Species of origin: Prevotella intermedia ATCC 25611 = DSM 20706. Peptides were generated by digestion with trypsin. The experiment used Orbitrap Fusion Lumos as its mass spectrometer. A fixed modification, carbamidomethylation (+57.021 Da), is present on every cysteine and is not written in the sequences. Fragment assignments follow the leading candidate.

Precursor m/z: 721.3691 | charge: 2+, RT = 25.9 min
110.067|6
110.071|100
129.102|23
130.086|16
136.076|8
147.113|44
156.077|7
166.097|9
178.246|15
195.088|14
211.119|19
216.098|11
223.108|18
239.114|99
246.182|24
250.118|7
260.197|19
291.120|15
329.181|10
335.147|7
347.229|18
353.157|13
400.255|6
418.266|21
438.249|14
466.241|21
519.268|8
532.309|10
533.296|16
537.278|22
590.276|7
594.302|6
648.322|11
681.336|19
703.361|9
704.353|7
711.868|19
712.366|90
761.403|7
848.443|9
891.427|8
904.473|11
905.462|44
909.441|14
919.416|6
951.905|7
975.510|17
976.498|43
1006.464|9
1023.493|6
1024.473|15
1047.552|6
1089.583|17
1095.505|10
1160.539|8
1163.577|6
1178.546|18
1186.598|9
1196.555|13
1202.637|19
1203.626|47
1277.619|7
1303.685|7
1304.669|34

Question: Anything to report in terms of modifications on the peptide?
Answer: Yes. What should be reported: deamidation on N10.

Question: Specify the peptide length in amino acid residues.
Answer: 14 residues long.

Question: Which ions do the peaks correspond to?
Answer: y1 (147.113); y2 (246.182); y3 (347.229); y4 (418.266); y5 (533.296); y6 (648.322); y7 (761.403); y8 (848.443); y9 (905.462); y10 (976.498); y11 (1089.583); y12 (1203.626); y13 (1304.669); b2 (239.114); b3 (353.157); b4 (466.241); b5 (537.278); b6 (594.302); b7 (681.336); b9 (909.441); b10 (1024.473); b11 (1095.505); b12 (1196.555); y1-H2O (129.102); y1-NH3 (130.086); y4-H2O (400.255); y12-NH3 (1186.598); b3-H2O (335.147); b5-H2O (519.268); b9-H2O (891.427); b10-H2O (1006.464); b12-H2O (1178.546); b12-NH3(2+) (590.276); b13-H2O (1277.619); a2 (211.119); a4 (438.249); precursor-H2O(2+) (712.366); internal-TN (216.098); internal-TNL (329.181); imm(H) (110.071)

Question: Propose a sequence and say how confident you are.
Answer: HTNLAGSIDN[+0.9840]ATVK [99%]